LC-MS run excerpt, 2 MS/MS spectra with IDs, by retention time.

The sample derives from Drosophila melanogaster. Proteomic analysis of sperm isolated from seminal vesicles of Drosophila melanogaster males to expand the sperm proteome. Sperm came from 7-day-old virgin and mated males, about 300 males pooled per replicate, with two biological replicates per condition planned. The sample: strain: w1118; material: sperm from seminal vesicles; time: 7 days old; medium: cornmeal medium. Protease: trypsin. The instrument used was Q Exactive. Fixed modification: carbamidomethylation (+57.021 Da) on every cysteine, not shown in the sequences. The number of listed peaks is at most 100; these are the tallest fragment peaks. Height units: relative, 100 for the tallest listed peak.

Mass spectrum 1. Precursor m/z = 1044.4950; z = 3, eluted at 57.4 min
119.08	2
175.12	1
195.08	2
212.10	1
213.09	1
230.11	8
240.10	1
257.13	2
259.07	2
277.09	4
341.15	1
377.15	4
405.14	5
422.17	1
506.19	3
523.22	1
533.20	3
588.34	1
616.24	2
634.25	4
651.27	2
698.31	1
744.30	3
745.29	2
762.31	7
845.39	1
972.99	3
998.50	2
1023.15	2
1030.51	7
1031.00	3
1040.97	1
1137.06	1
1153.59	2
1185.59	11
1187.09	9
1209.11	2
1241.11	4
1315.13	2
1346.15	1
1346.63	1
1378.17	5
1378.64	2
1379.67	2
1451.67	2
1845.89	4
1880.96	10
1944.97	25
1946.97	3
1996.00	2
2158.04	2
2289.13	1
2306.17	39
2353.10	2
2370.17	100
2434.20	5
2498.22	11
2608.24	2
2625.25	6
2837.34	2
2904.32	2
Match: TQM(+15.99)EQQPNVDVRPQLAQCQM(+15.99)ELTQAR, highly likely
Formula: C126H211N41O46S3; Bonds covered: 11 of 25; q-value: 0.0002
Peaks accounted for: 2370.17: y20, 2306.17: y20-CH4SO, 1944.97: y16, 2498.22: y21, 1185.59: y20++, 230.11: b2, 1030.51: y17++, 762.31: b6, 405.14: int QM(+15.99)E, 1378.17: y23++, 1845.89: y15, 634.25: b5, 277.09: int M(+15.99)E, 1241.11: y21-NH3++, 377.15: b3, 506.19: b4, 533.20: int QM(+15.99)EQ, 972.99: y16++, 744.30: b6-H2O, 745.29: b6-NH3, 1451.67: y24++, 998.50: y17-CH4SO++, 2608.24: y22-H2O, 1153.59: y20-CH4SO++, 257.13: int QQ, 616.24: b5-H2O, 259.07: int M(+15.99)E-H2O, 1996.00: y17-CH4SO, 175.12: y1, 212.10: b2-H2O, 698.31: b6-CH4SO, 1137.06: y19++, 588.34: y5, 213.09: b2-NH3

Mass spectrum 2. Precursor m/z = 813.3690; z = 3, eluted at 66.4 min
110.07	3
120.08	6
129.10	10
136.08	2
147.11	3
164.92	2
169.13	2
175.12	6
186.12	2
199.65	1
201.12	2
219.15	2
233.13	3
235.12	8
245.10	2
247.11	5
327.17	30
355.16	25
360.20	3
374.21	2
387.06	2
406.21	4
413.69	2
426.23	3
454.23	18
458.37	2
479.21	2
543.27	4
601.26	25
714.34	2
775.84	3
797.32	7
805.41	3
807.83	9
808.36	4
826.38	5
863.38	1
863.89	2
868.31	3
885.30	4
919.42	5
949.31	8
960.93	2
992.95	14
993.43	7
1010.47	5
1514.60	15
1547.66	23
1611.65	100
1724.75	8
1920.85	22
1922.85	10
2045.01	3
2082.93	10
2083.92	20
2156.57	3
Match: (-17.03)-QSGVVM(+15.99)LLPHSM(+15.99)EGMGPEHSSGR, highly likely; alternatively (-17.03)-QSGVVM(+15.99)LLPHSMEGM(+15.99)GPEHSSGR, less likely
Same sequence; the site is what is uncertain.
Formula: C100H160N30O35S3; Bonds covered: 11 of 22; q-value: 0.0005
Peaks accounted for, assuming the first: 1611.65: y15, 327.17: a4, 355.16: b4, 601.26: b6, 1547.66: y15-CH4SO, 2083.92: y19, 454.23: b5, 1514.60: y14, 992.95: y18++, 1724.75: y16, 235.12: int PH, 797.32: y15-H2O++, 175.12: y1, 919.42: y17++, 826.38: y8, 247.11: int VM(+15.99), 808.36: y8-H2O, 406.21: y4, 543.27: y5, 110.07: immonium H, 360.20: int VM(+15.99)L, 426.23: a5, 413.69: y8++, 714.34: b7, 479.21: y9++, 374.21: int M(+15.99)LL